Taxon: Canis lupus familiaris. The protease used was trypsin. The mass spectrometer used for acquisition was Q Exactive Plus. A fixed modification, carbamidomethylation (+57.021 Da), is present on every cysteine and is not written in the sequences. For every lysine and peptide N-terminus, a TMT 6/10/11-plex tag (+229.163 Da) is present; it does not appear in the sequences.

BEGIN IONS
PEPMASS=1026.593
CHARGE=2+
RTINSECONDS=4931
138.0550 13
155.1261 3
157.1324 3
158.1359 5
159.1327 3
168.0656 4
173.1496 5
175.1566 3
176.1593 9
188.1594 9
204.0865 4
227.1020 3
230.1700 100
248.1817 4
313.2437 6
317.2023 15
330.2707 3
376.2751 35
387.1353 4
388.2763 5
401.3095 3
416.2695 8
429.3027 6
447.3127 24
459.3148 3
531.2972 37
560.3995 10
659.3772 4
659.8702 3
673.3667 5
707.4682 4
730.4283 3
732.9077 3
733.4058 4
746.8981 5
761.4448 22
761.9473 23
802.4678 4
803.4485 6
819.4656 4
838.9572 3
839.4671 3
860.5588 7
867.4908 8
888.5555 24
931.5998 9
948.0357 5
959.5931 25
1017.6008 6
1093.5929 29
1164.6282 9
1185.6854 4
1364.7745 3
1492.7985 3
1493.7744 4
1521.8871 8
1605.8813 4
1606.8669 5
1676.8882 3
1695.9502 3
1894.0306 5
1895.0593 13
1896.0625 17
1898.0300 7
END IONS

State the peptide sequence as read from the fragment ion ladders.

Precursor m/z 1026.593, charge 2+, neutral mass 2051.171 Da.

y ladder, read from the C-terminal end, beginning with water plus a proton (19.018):
y1 376.2751: +357.2573 = K(+229.16)
y2 447.3127: +71.0376 = A
y3 560.3995: +113.0868 = L/I
y4 707.4682: +147.0687 = F
y5 867.4908: +160.0226 = C(+57.02)
y7 1093.5929: +226.1021 = a gap that fits E + P (order open)
y8 1164.6282: +71.0353 = A
y9 1521.8871: +357.2589 = K(+229.16)
MH+ minus the last y ion: 530.29 = an unresolved gap

b series, N-terminal end first, starting from the mass of a proton (1.007):
b1 317.2023: +316.1950 = S with the terminal +229.16
b2 416.2695: +99.0672 = V
b3 531.2972: +115.0277 = D
b4 888.5555: +357.2583 = K(+229.16)
b5 959.5931: +71.0376 = A
b7 1185.6854: +226.0923 = a gap that fits E + P (order open)
b9 1492.7985: +307.1131 = a gap that fits C(+57.02) + F (order open)
b10 1605.8813: +113.0828 = L/I
From the final b ion to the whole peptide (MH+ minus water): 428.29 = a gap that fits A + K(+229.16) (order open)

From these steps alone: SVDKA[gap 226.0923]CFLAK. L stands for leucine or isoleucine, which have the same mass.

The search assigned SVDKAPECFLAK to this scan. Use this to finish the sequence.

- PE: calculated 226.095, observed 226.0923
Its calculated mass is 2051.169 Da, and the precursor gives 2051.171.

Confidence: 0.99
Assigned peaks:
  376.28 y1
  447.31 y2
  560.40 y3
  707.47 y4
  867.49 y5
  1093.59 y7
  1164.63 y8
  1521.89 y9
  761.44 y9++
  317.20 b1
  416.27 b2
  531.30 b3
  888.56 b4
  959.59 b5
  1185.69 b7
  673.37 b8++
  1492.80 b9
  746.90 b9++
  1605.88 b10
  803.45 b10++
  1676.89 b11
  838.96 b11++
  429.30 y2-H2O
  388.28 a2
  860.56 a4
  931.60 a5
  227.10 internal PE
  387.14 internal PEC
  230.17 whole tag
  761.95 y9++ 13C